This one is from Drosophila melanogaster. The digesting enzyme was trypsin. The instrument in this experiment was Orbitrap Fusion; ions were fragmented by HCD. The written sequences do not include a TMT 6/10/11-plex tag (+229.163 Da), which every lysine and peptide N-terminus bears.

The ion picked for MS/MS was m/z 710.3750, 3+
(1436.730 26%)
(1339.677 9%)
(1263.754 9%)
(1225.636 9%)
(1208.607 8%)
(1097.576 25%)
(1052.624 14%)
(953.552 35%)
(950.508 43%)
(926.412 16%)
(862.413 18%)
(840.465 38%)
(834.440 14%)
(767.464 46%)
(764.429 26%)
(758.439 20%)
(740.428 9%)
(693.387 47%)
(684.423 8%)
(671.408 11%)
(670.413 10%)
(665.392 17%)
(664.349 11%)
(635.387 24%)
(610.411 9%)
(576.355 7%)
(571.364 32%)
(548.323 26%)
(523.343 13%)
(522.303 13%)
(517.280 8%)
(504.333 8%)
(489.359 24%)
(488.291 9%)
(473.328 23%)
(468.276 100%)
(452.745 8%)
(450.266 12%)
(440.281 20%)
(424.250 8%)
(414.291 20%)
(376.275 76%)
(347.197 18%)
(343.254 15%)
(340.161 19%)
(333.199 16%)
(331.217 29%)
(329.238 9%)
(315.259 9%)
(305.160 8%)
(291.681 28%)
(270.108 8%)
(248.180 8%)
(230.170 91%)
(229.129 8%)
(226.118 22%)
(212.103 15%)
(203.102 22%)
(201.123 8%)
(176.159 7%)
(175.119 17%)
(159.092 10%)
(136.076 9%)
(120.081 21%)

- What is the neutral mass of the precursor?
  2128.103 Da [(m/z − 1.00728) × 3].

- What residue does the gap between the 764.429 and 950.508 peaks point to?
  A difference of 186.079 is observed; it matches tryptophan (W), residue mass 186.079.

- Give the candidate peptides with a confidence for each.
  THPQPNQFWELSIFR
Confidence: 99%

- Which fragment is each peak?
  imm F 120.081; imm W 159.092; y1 175.119; whole tag 230.170; y2-NH3 305.160; b1 331.217; QPN internal 340.161; b4++ 347.197; a2 440.281; b2-H2O 450.266; b6++ 452.745; b2 468.276; y4 522.303; y5 635.387; a4 665.392; b4 693.387; y6 764.429; y7 950.508; y8 1097.576; y9-NH3 1208.607; y9 1225.636; y10 1339.677; y11 1436.730

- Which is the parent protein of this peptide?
  N-acetylgalactosaminyltransferase 4 (Pgant4, Q8IA42), residues 531 to 545 (not unique: other genes encoding it, 1).

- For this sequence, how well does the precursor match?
  Computed m/z 710.3758, giving -1.2 ppm error.

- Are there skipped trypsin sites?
  No site was missed.

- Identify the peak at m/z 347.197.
  m/z 347.197 is assigned as b4++, that is, the first 4 residues (THPQ), charge 2+.